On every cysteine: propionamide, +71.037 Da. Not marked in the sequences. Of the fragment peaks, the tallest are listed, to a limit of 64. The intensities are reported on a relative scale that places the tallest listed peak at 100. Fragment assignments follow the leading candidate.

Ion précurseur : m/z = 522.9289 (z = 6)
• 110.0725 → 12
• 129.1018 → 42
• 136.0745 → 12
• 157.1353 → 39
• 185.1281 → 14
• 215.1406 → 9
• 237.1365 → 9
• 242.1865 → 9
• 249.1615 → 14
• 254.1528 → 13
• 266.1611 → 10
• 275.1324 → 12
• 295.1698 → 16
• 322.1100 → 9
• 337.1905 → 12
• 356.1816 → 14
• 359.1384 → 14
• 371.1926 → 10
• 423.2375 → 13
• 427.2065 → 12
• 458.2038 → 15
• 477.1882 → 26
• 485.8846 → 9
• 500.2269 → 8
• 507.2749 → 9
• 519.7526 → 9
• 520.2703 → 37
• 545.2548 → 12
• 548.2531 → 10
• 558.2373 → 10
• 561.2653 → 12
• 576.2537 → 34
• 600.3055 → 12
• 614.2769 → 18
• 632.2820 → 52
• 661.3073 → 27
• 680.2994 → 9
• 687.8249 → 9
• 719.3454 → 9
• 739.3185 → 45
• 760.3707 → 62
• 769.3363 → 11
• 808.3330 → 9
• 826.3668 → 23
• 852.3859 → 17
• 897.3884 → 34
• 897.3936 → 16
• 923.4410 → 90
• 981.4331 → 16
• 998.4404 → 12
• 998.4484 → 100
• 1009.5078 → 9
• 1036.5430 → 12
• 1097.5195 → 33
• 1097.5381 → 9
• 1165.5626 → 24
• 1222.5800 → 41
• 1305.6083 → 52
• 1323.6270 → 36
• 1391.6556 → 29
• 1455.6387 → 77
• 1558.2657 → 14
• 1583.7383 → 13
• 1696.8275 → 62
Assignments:
mz,ion
110.0725,imm H
129.1018,y1-H2O
136.0745,imm Y
157.1353,a2
185.1281,b2
215.1406,int(TL)
237.1365,int(HV)
242.1865,int(LK)
254.1528,b3-H2O
266.1611,y2-H2O
359.1384,int(PNM(ox))
458.2038,int(PNM(ox)V)
485.8846,y13 3+
545.2548,y4
614.2769,y5-H2O
632.2820,y5
661.3073,b6
760.3707,b7
769.3363,y6
826.3668,y7
897.3936,y8
923.4410,b8
981.4331,y9-NH3
998.4484,y9
1009.5078,b18-H2O 2+
1097.5195,y10
1165.5626,b10
1222.5800,b11
1305.6083,b12-H2O
1323.6270,b12
1391.6556,y13-CH4SO
1455.6387,y13
1583.7383,y14
1696.8275,y15
Plausible peptides:
  ALSDHHVYLEGTLLKPNM(ox)VTAGHSCSHK: firm, 99%
PTMs: oxidation on M18
Formula: C135H214N40O42S2
Theoretical neutral mass: 3131.5281 Da
Explained intensity: 69%
Cleavages seen: 17 of 27
Neutral mass: 3131.530 Da
Order not fixed by the main ion series: A1-L2, S3-H6, L9-E10, P16-M18, C25-K28

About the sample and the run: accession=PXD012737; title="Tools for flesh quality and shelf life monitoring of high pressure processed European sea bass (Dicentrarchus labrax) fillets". The sample material stems from Dicentrarchus labrax. Experimental condition: run type: pooled QC. The digestion used trypsin. Run on TripleTOF 5600.